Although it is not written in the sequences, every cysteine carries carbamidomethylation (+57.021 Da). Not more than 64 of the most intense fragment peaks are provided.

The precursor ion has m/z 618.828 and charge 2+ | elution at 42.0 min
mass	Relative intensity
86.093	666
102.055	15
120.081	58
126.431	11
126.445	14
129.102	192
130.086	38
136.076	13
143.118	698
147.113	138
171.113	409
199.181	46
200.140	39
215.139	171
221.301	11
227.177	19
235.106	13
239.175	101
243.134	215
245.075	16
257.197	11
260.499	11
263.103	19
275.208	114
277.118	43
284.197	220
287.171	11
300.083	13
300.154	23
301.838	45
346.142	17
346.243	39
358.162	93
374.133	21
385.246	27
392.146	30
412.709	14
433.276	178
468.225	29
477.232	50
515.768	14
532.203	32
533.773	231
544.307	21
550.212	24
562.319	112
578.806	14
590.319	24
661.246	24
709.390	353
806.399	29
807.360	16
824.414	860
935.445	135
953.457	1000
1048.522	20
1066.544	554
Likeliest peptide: GLLEDFESAKK
Probability: 99%
Formula: C55H89N13O19; Monoisotopic mass: 1235.6398 Da; Bonds covered: 10 of 10; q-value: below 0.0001; Taxon: Sordaria macrospora; Measured neutral mass: 1235.641 Da
Annotated peaks: 102.055 [Imm-E]; 120.081 [Imm-F]; 129.102 [y1-H2O]; 130.086 [y1-NH3]; 143.118 [a2]; 147.113 [y1]; 171.113 [b2]; 199.181 [internal-LL-CO]; 200.140 [internal-AK]; 215.139 [internal-LE-CO]; 227.177 [internal-LL]; 235.106 [internal-DF-CO]; 243.134 [internal-LE]; 245.075 [internal-ED]; 257.197 [y2-H2O]; 263.103 [internal-DF]; 275.208 [y2]; 277.118 [internal-FE]; 284.197 [b3]; 287.171 [internal-SAK]; 346.243 [y3]; 358.162 [internal-LED]; 374.133 [internal-EDF-H2O]; 392.146 [internal-EDF]; 412.709 [y7++]; 433.276 [y4]; 468.225 [y8-H2O++]; 477.232 [y8++]; 533.773 [y9++]; 544.307 [y5-H2O]; 562.319 [y5]; 590.319 [y10++]; 709.390 [y6]; 806.399 [y7-H2O]; 824.414 [y7]; 935.445 [y8-H2O]; 953.457 [y8]; 1048.522 [y9-H2O]; 1066.544 [y9]

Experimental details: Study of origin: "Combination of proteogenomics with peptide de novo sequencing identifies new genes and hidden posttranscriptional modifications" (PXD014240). Biological source: Sordaria macrospora. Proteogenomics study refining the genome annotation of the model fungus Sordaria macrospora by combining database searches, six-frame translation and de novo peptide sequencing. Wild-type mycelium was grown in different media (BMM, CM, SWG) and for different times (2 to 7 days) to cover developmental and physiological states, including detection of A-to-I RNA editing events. Enzyme used for proteolysis: trypsin.